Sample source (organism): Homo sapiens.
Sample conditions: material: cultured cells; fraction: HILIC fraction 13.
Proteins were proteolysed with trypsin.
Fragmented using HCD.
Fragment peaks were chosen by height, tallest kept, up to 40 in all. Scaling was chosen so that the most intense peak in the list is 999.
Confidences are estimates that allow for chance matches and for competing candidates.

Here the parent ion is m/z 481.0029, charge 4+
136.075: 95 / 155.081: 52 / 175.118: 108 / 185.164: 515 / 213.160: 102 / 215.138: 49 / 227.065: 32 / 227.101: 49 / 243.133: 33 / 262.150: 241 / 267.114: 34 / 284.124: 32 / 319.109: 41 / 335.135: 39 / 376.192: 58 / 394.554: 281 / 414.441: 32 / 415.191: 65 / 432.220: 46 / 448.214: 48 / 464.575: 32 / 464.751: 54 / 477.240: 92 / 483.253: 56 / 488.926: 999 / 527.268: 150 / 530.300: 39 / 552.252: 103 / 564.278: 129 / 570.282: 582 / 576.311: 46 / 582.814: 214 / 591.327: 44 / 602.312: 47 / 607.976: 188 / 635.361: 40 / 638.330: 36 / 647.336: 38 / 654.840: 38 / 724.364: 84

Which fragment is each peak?
y1+ +R at 175.118 | y2+ +S at 262.150 | y4+ +GE at 448.214 | y8++ at 464.751 | y10++ +PR at 591.327 | y10+++ at 394.554 | y13+++ +GPE at 488.926 | y14+++ +D at 527.268 | y15+++ +E at 570.282 | y16+++ +I at 607.976 | b2+ +VI at 213.160 | y10-NH3++ at 582.814 | y11-NH3++ at 647.336 | y13-NH3++ at 724.364 | a2+ at 185.164 | int. GP at 155.081 | int. IE-CO at 215.138 | int. PE at 227.101 | int. IE at 243.133 | int. GPE at 284.124

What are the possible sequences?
{"VIEDGPEPRPNLRGESR": 0.99}

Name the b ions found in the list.
b2.

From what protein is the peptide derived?
RNA helicase aquarius (AQR, O60306), residues 607 to 623.

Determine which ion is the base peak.
m/z 488.926, ion y13+++, the last 13 residues (GPEPRPNLRGESR), charge 3+.

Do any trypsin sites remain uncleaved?
It contains 1, located after R13.